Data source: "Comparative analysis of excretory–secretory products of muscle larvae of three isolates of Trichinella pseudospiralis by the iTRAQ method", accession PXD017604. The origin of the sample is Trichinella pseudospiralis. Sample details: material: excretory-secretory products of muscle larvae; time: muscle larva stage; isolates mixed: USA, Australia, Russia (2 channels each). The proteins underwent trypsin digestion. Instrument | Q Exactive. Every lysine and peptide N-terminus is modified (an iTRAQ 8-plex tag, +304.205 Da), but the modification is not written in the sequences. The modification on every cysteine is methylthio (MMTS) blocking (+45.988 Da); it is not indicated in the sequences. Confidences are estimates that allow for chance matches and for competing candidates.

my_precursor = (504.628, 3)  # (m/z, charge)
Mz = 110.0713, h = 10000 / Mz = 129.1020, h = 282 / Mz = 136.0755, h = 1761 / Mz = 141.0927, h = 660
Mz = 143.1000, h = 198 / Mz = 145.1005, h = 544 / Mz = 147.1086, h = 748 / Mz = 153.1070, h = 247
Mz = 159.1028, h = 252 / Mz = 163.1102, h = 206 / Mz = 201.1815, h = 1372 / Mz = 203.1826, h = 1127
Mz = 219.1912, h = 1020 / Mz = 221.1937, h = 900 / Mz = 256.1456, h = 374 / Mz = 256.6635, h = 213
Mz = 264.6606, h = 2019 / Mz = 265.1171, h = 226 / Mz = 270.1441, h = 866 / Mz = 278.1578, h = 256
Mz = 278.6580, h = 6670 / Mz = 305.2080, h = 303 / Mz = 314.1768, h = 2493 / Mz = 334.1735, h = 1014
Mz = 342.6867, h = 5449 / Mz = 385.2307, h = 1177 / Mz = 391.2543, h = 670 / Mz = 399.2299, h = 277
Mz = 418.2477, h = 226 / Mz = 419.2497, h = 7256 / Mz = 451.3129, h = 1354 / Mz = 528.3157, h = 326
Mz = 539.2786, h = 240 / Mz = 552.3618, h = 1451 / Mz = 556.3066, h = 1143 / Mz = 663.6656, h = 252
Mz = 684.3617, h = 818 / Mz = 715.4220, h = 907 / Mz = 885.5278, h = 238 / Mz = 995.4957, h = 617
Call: NHAGIYTK
Est. probability: 0.99
PTMs: only the fixed ones
Molecular formula: C54[13C]14H110N18[15N]2O18
Explained intensity: 77%
Measured neutral mass: 1510.862 Da
Fragment assignments:
mz,ion
110.0713,Imm-H
136.0755,Imm-Y
265.1171,int(YT)
270.1441,b2-NH3^2
278.6580,b2^2
305.2080,intact tag
314.1768,b3^2
334.1735,b4-NH3^2
342.6867,b4^2
391.2543,a1
399.2299,b5^2
419.2497,b1
451.3129,y1
528.3157,a2
539.2786,b2-NH3
552.3618,y2
556.3066,b2
684.3617,b4
715.4220,y3
885.5278,y5